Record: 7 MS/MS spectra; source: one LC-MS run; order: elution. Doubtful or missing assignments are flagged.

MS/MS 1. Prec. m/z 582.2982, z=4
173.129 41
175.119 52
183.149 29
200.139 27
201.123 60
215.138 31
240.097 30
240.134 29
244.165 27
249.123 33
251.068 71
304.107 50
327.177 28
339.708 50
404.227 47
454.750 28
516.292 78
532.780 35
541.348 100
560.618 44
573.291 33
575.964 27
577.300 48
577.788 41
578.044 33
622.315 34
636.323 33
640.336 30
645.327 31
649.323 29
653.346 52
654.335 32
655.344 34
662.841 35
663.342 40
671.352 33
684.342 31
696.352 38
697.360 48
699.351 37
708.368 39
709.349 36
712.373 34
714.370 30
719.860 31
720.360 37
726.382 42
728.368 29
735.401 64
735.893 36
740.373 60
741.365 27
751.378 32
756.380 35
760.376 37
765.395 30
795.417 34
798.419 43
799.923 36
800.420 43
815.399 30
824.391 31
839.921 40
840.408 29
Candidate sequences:
1. RLTGLHETSSIENFSHGVANR at M+1 [near certain]
Modified residues: none
Elemental formula: C98H157N33O33
Matched intensity: 38%
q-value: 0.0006
Stretches of unproven order: R1-L5, I11-E12, G17-N20
Peak annotations:
- 175.119: y1 +R
- 516.292: y5
- 653.346: y6 +H
- 327.177: y6^2
- 740.373: y7 +S
- 622.315: y11^2
- 709.349: y13^2 +SS
- 824.391: y15^2 +ET
- 541.348: b5
- 339.708: b6^2 +H
- 404.227: b7^2 +E
- 454.750: b8^2 +T
- 662.841: b12^2
- 719.860: b13^2 +N
- 636.323: y6-NH3
- 815.399: y15-H2O^2
- 532.780: b10-H2O^2
- 654.335: b12-NH3^2
- 577.788: parent-NH3^4
- 578.044: parent-NH3^4 M+1
- 663.342: b12^2 M+1
- 720.360: b13^2 M+1

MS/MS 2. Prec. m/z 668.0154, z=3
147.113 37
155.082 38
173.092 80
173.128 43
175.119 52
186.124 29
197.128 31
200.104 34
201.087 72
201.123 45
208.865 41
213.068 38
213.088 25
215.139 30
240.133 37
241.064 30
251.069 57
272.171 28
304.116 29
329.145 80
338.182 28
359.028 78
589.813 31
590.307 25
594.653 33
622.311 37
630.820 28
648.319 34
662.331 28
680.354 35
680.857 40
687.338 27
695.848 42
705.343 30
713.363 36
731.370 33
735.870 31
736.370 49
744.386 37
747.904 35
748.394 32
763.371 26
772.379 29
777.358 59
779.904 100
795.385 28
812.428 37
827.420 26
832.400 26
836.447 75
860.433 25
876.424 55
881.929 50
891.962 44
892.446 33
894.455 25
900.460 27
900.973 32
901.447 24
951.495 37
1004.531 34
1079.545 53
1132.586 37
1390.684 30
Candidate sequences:
1. AEQLAQVQQKVEQM(ox)TPR at M+2 [near certain]
Modified residues: oxidation on M14
Elemental formula: C83H142N26O29S
Matched intensity: 44%
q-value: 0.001
Stretches of unproven order: A1-E2, Q13-T15
Peak annotations:
- 175.119: y1 +R
- 272.171: y2 +P
- 648.319: y5 +QM(ox)T
- 777.358: y6 +E
- 876.424: y7 +V
- 1004.531: y8 +K
- 1132.586: y9 +Q
- 630.820: y10^2 +Q
- 680.354: y11^2 +V
- 744.386: y12^2 +Q
- 779.904: y13^2 +A
- 836.447: y14^2 +L
- 201.087: b2 +AE
- 329.145: b3 +Q
- 713.363: y6-CH4SO
- 812.428: y7-CH4SO
- 622.311: y10-NH3^2
- 735.870: y12-NH3^2
- 747.904: y13-CH4SO^2
- 891.962: y15-NH3^2
- 173.092: a2
- 680.857: y11^2 M+1
- 736.370: y12-NH3^2 M+1

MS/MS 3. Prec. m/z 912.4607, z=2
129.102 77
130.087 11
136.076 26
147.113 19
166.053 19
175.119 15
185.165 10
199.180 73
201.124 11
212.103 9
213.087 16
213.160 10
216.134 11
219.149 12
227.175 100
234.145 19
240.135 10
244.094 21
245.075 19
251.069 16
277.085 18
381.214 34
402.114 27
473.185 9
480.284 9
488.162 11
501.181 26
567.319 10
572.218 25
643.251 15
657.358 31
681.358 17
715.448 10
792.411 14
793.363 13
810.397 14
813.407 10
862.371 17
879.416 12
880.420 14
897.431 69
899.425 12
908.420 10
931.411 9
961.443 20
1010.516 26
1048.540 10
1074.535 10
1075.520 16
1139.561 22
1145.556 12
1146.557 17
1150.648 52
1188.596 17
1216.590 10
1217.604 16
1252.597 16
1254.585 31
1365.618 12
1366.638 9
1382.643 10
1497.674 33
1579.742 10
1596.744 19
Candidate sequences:
1. ILVDQDEISENSVFSK at M+1 [near certain]
Modified residues: none
Elemental formula: C79H127N19O30
Matched intensity: 56%
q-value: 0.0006
Stretches of unproven order: none
Peak annotations:
- 147.113: y1 +K
- 234.145: y2 +S
- 381.214: y3 +F
- 480.284: y4 +V
- 567.319: y5 +S
- 681.358: y6 +N
- 810.397: y7 +E
- 897.431: y8 +S
- 1010.516: y9 +I
- 1139.561: y10 +E
- 1254.585: y11 +D
- 1382.643: y12 +Q
- 1497.674: y13 +D
- 1596.744: y14 +V
- 227.175: b2 +IL
- 813.407: b7
- 129.102: y1-H2O
- 130.087: y1-NH3
- 216.134: y2-H2O
- 879.416: y8-H2O
- 1365.618: y12-NH3
- 199.180: a2
- 185.165: int. LV-CO
- 201.124: int. IS
- 213.160: int. LV
- 244.094: int. DQ
- 245.075: int. DE
- 488.162: int. DQDE
- 880.420: y8-H2O M+1

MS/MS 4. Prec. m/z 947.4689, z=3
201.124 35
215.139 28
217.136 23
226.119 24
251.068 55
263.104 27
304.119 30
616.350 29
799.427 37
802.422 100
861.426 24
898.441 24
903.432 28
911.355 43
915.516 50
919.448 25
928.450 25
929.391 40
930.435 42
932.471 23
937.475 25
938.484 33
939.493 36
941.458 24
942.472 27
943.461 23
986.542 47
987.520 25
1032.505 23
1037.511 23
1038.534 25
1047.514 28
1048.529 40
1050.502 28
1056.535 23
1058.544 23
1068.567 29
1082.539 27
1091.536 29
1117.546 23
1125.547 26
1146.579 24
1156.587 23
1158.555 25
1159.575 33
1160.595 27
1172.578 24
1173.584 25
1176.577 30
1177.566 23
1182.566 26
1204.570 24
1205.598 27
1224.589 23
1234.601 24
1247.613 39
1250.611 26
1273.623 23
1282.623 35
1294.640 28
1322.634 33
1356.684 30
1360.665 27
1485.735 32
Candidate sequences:
1. FKNSIDAEDTTEKLAQSYAQYFAAK at M+1 [very likely]
Modified residues: none
Elemental formula: C127H191N31O43
Matched intensity: 18%
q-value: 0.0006
Stretches of unproven order: F1-K2, N3-I5, D6-A7, E8-L14, S17-K25
Peak annotations:
- 1048.529: y9
- 1176.577: y10 +Q
- 1247.613: y11 +A
- 1032.505: y18^2
- 1125.547: y20^2 +DA
- 1282.623: y23^2 +NSI
- 201.124: y2-NH3
- 1158.555: y10-H2O
- 1173.584: y21-NH3^2
- 1273.623: y23-H2O^2
- 1204.570: b11-H2O
- 941.458: parent-NH3^3

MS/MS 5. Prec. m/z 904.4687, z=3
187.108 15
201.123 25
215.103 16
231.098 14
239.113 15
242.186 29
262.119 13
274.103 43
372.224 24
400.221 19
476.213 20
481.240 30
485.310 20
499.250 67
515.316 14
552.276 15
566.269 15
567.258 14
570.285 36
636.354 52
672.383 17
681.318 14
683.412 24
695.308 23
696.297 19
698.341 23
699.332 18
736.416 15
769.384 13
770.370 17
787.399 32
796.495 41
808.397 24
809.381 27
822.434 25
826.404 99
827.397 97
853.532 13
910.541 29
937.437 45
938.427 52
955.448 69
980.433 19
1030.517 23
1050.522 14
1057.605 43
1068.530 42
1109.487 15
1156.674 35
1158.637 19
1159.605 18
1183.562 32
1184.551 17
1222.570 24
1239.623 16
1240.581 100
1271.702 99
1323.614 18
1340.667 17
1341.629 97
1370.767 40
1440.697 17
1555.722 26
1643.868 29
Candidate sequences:
1. IKVGSPTIGGFVDVTGDLQGAQ(deam)AHTEL [toss-up]
2. IKVGSPTIGGFVDVTGDLQ(deam)GAQAHTEL [toss-up]
Same sequence; the site is what is uncertain.
Peak annotations for the first candidate:
- 499.250: y4
- 570.285: y5 +A
- 699.332: y6 +Q(deam)
- 770.370: y7 +A
- 827.397: y8 +G
- 955.448: y9 +Q
- 1068.530: y10 +L
- 1183.562: y11 +D
- 1240.581: y12 +G
- 1341.629: y13 +T
- 1440.697: y14 +V
- 1555.722: y15 +D
- 242.186: b2 +IK
- 485.310: b5 +VGS
- 683.412: b7 +PT
- 796.495: b8 +I
- 910.541: b10 +GG
- 1057.605: b11 +F
- 1156.674: b12 +V
- 1271.702: b13 +D
- 636.354: b13^2
- 1370.767: b14 +V
- 736.416: b15^2 +T
- 1643.868: b17 +GD
- 822.434: b17^2
- 481.240: y4-H2O
- 552.276: y5-H2O
- 681.318: y6-H2O
- 809.381: y8-H2O
- 937.437: y9-H2O
- 938.427: y9-NH3
- 1050.522: y10-H2O
- 1222.570: y12-H2O
- 1323.614: y13-H2O
- 187.108: int. VD-CO
- 201.123: int. VT
- 215.103: int. VD
- 231.098: int. TE
- 239.113: int. HT
- 262.119: int. GGF
- 274.103: int. TGD
- 372.224: int. KVGS

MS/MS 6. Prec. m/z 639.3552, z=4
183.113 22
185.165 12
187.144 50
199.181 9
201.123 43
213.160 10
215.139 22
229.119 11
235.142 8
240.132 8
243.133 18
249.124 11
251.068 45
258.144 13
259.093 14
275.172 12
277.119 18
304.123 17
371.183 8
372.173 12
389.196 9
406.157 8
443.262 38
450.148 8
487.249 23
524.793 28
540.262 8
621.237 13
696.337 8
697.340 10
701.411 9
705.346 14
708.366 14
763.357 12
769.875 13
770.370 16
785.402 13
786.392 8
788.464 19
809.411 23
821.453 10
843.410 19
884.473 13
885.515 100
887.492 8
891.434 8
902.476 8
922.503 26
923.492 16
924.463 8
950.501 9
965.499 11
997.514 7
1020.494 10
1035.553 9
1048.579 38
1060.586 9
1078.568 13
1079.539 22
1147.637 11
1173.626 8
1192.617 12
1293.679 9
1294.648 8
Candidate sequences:
1. TLTAVHDAILEELVYPSEIVGKR at M+1 [very likely]
Modified residues: none
Elemental formula: C115H189N29O36
Matched intensity: 35%
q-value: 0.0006
Stretches of unproven order: T1-L2, T3-A8, L10-E12, S17-R23
Peak annotations:
- 788.464: y7
- 885.515: y8 +P
- 443.262: y8^2
- 1048.579: y9 +Y
- 524.793: y9^2
- 1147.637: y10 +V
- 215.139: b2 +TL
- 809.411: b8
- 922.503: b9 +I
- 1293.679: b12 +LEE
- 187.144: a2

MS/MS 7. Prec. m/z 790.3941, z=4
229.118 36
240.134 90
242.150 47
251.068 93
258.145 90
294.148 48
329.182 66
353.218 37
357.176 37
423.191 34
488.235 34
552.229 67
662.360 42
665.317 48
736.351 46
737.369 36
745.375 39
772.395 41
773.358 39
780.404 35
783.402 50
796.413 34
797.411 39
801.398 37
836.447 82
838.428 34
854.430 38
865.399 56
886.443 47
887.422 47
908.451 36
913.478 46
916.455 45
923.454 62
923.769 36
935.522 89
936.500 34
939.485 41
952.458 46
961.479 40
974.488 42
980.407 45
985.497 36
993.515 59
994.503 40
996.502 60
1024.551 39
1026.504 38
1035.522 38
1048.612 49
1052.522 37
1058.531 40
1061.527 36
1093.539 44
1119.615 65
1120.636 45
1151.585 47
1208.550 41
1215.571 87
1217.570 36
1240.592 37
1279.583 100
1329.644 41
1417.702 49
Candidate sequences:
1. GISLQLDQ(deam)WETLKNHIADIDEAIEEM(ox)K at M+2 [long shot]
2. GISLQLDQWETLKN(deam)HIADIDEAIEEM(ox)K at M+2 [long shot]
3. GISLQLDQWETLKNHIADIDEAIEEM(ox)K at M+3 [long shot]
4. GISLQ(deam)LDQWETLKNHIADIDEAIEEM(ox)K at M+2 [long shot]
The extra dalton could be deamidation or an isotope peak.
Peak annotations for the first candidate:
- 294.148: y2 +M(ox)K
- 423.191: y3 +E
- 552.229: y4 +E
- 665.317: y5 +I
- 736.351: y6 +A
- 865.399: y7 +E
- 980.407: y8 +D
- 1208.550: y10 +DI
- 1279.583: y11 +A
- 886.443: y15^2
- 993.515: y17^2 +TL
- 1215.571: y20^2 +Q(deam)WE
- 1329.644: y22^2 +LD
- 258.145: b3 +GIS
- 939.485: b16^2
- 488.235: y4-CH4SO
- 801.398: y7-CH4SO
- 854.430: y15-CH4SO^2
- 240.134: b3-H2O
- 353.218: b4-H2O
- 838.428: b8-H2O
- 329.182: int. SLQ
- 357.176: int. QLD

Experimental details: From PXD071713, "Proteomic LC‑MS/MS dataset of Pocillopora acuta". This one is from Pocillopora acuta. Recorded for this sample: material: whole larvae (pool of 10); time: planula larva. Proteolytic enzyme: trypsin. Acquisition: HCD on Q Exactive HF.